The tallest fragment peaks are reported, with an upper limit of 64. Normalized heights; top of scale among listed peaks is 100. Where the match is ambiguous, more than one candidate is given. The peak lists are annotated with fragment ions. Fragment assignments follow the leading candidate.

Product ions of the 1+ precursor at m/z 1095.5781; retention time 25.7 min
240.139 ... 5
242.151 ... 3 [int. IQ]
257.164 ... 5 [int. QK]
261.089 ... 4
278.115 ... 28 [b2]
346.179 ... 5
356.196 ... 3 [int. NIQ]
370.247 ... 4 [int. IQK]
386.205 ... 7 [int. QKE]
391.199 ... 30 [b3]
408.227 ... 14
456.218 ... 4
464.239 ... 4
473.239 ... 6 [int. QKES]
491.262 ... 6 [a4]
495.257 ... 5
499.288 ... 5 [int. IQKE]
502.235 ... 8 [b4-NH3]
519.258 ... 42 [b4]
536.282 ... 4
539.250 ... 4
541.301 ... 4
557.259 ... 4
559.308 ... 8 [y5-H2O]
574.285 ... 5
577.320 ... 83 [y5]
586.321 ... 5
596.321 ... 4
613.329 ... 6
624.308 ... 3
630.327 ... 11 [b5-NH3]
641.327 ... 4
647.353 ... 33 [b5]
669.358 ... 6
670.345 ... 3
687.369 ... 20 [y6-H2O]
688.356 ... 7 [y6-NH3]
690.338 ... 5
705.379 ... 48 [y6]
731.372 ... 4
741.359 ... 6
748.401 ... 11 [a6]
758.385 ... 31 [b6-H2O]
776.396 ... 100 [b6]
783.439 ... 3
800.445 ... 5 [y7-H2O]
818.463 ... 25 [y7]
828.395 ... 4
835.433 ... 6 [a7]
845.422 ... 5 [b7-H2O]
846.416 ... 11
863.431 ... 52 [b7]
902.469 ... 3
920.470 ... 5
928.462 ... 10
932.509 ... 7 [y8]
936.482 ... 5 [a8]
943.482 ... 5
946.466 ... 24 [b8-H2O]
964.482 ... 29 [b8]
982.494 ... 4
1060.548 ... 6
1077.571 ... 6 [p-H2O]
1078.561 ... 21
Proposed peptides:
1. YNIQKESTL [99%]
Calculated mass: 1094.5608 Da | Mass error: +9.2 ppm | Intensity explained: 79%

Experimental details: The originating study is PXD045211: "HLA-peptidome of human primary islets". In terms of species, the sample is from Homo sapiens. Sample details: material: pancreatic islets; clinical group: non-diabetic donor; treatment: none (untreated); extract: HLA class I-bound peptides (W6/32 immunoprecipitation). Was there a digestion step? No, the peptides were measured without protease treatment. Recorded on timsTOF SCP.